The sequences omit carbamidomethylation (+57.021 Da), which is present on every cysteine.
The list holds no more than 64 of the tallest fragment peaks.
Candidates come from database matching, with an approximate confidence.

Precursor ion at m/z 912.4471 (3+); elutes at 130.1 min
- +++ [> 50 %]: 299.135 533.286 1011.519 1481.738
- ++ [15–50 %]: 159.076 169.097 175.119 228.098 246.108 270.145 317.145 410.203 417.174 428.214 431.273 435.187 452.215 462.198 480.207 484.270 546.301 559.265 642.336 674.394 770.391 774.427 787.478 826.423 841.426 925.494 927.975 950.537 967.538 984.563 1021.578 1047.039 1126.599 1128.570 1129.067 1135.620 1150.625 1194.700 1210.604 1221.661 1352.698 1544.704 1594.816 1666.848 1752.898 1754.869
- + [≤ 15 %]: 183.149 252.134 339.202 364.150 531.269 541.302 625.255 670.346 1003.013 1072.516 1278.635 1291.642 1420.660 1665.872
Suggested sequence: TGSAYYAPATSAIEMAEAYLKDQKR
Confidence: 99%
Also possible: -
Mods: none
Molecular formula: C120H187N31O40S
Calculated monoisotopic mass: 2734.3272 Da
Bonds covered: 20 of 24
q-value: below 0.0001
Observed mass: 2734.319 Da
Fragment matches: 175.119 -> y_1 | 431.273 -> y_3 | 546.301 -> y_4 | 674.394 -> y_5 | 787.478 -> y_6 | 950.537 -> y_7 | 1021.578 -> y_8 | 1150.625 -> y_9 | 1221.661 -> y_10 | 1352.698 -> y_11 | 1481.738 -> y_12 | 1594.816 -> y_13 | 1665.872 -> y_14 | 1752.898 -> y_15 | 1011.519 -> y_18²⁺ | 1047.039 -> y_19²⁺ | 1128.570 -> y_20²⁺ | 159.076 -> b_2 | 246.108 -> b_3 | 317.145 -> b_4 | 480.207 -> b_5 | 1003.013 -> y_18-NH3²⁺ | 228.098 -> b_3-H2O | 299.135 -> b_4-H2O | 462.198 -> b_5-H2O | 625.255 -> b_6-H2O | 452.215 -> a_5 | 169.097 -> internal-AP | 252.134 -> internal-PAT-H2O | 270.145 -> internal-PAT | 364.150 -> internal-EAY | 428.214 -> internal-PATSA | 435.187 -> internal-AEAY | 1129.067 -> y_20²⁺+i

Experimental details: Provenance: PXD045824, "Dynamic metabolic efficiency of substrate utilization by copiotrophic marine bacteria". The study's record names Alteromonas macleodii and Ruegeria pomeroyi DSS-3. Experimental condition: strain: DSS-3; material: cells; medium: glucose + acetate. Digestion of the proteins employed trypsin. The mass spectrometer was Orbitrap Fusion.